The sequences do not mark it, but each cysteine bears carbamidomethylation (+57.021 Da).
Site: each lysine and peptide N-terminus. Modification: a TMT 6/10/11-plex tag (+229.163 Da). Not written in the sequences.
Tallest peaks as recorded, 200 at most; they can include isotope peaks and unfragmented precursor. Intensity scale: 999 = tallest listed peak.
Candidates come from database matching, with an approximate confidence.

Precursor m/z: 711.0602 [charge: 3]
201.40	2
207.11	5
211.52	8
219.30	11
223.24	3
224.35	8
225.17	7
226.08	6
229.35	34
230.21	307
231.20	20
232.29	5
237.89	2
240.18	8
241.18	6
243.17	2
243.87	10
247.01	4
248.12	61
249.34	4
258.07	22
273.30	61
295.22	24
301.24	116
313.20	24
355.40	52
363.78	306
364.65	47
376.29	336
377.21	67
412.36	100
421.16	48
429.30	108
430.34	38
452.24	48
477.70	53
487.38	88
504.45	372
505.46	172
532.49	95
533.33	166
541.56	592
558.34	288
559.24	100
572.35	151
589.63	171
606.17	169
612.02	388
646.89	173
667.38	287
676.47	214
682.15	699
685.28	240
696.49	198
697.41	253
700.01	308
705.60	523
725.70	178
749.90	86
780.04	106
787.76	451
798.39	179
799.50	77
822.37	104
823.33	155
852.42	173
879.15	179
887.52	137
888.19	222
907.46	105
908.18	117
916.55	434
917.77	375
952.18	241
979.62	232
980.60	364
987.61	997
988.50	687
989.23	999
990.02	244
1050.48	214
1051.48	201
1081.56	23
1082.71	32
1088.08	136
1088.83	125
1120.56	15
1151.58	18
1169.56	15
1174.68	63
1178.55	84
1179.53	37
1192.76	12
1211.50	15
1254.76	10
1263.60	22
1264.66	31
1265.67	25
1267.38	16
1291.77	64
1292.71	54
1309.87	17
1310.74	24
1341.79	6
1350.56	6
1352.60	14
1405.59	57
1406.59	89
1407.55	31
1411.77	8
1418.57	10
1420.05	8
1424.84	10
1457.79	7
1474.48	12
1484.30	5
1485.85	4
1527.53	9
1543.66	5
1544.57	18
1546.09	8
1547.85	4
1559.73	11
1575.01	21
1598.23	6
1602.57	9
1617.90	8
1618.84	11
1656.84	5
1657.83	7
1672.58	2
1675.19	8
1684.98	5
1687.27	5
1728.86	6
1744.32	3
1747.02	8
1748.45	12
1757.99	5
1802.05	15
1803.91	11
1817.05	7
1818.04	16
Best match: AQEYTVEQLNHGRK
Match probability: 99%
Alternative assignments: none in contention
Elemental formula: C87[13C]8H153N25[15N]2O28; Mass error: +0.0 ppm; Matched intensity: 25%; Cleavages seen: 11 of 13; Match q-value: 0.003; From protein: Protein translocase subunit SecF (secF, P0AG95); Location: 2-15; Neutral mass: 2130.159 Da; Order not fixed by the main ion series: Y4-T5, L9-N10
What each peak is:
541.56 y7^2
787.76 y11^2
376.29 y1
363.78 y4^2
558.34 b3
1050.48 b7
852.42 y12^2
589.63 y3 or b8^2
606.17 y8^2
823.33 y5-17
572.35 y3-17
301.24 b1
429.30 b2
907.46 y13-17^2 or y13-18^2
822.37 b5
559.24 b3+i
532.49 y2
1178.55 b8
377.21 y1+i
273.30 a1
1405.59 b10
430.34 b2+i
1179.53 b8+i
295.22 y3^2
1081.56 y7

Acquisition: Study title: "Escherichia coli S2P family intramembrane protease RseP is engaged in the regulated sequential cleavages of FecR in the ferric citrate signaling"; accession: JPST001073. Sampled organism(s): Escherichia coli. Sample conditions: strain: K-12 ΔrseA ΔrseP (KK377); material: cells; extract: membrane fraction; medium: L broth with 0.4% glucose, 1 mM IPTG, 1 mM cAMP; time: mid-log phase; method: TMT 6-plex, SPS-MS3, Orbitrap Fusion Lumos, CID ion trap MS2; tmt channels: RseP wild type and RseP(E23Q) mutant, 3 replicates each. The proteins had been digested by trypsin. Low-resolution MS/MS; allow 0.5 m/z on fragment masses.